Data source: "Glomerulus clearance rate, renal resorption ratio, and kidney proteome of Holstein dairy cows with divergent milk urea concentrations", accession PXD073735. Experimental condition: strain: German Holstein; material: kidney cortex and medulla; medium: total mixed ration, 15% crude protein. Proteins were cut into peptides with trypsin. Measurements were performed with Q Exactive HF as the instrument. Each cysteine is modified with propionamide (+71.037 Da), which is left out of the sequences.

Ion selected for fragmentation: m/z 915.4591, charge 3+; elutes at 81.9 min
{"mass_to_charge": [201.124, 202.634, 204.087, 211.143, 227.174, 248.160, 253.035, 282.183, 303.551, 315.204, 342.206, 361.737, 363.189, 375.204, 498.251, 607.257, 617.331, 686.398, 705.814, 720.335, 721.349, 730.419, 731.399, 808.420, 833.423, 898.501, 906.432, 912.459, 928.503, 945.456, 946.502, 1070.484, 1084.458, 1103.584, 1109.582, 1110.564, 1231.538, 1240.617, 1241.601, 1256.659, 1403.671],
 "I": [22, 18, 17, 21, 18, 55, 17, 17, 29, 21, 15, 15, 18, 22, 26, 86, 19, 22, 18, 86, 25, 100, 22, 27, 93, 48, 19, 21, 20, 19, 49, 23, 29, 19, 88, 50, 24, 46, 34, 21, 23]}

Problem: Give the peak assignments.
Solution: 248.16 [y2], 363.19 [y3], 607.26 [y5], 720.34 [y6], 833.42 [y7], 946.50 [y8], 1109.58 [y9], 1240.62 [y10], 1403.67 [y11], 375.20 [b3], 617.33 [b5], 730.42 [b6], 898.50 [b8], 928.50 [y8-H2O], 211.14 [LP internal], 227.17 [LL internal], 282.18 [LPA internal], 498.25 [PALTD internal]

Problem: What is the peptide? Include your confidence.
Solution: M[Oxidation]KVELLPALTDNYMYLLIDEDTK
Confidence: high
Alternatives: none found

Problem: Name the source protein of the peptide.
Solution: Hydroxyacylglutathione hydrolase, mitochondrial (HAGH, Q3B7M2), residues 49 to 71.

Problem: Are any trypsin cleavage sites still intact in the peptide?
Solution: 1 (after K2).

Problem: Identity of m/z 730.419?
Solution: m/z 730.419, ion b6, the first 6 residues (MKVELL), charge 1+.

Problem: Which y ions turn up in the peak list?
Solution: y2, y3, y5, y6, y7, y8, y9, y10 and y11.